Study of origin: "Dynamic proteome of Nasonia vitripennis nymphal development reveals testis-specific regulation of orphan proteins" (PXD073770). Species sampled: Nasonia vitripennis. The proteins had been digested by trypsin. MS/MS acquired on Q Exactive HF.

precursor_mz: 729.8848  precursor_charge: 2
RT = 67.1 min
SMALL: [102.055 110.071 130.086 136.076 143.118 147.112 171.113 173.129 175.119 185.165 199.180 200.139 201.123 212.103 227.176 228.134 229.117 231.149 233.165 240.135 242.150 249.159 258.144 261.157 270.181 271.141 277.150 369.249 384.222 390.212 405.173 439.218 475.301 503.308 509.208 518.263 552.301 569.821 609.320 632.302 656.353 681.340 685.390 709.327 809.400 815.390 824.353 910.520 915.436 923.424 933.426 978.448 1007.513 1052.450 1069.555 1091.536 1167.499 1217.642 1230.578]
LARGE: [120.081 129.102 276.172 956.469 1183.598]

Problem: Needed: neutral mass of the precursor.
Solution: Neutral mass = 2 × (m/z − 1.00728) = 1457.755 Da.

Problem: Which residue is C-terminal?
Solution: Lysine (K)

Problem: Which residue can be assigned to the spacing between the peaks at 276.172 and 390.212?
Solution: It works out to 114.040, which fits asparagine (N) (residue mass 114.043).

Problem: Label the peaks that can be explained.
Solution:
y1 +K: 147.11
y3 +YE: 439.22
y4 +I: 552.30
y5 +E: 681.34
y6 +Q: 809.40
y7 +F: 956.47
y8 +I: 1069.56
y10^2 +KN: 656.35
b2 +FK: 276.17
b3 +N: 390.21
b9: 1183.60
y1-H2O: 129.10
y1-NH3: 130.09
y2-H2O: 258.14
int(FQE): 405.17
int(IFQE): 518.26
imm(E): 102.06
imm(F): 120.08
imm(Y): 136.08

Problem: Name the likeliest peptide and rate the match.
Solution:
* FKNIFQEIYEK, 99%

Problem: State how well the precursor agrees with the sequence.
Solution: Error -0.3 ppm vs. calculated m/z 729.8850.

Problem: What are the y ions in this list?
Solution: y1, y3, y4, y5, y6, y7, y8 and y10.

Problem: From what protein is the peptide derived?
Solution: Isocitrate dehydrogenase [NADP] (A0A7M7GAJ9), residues 291 to 301.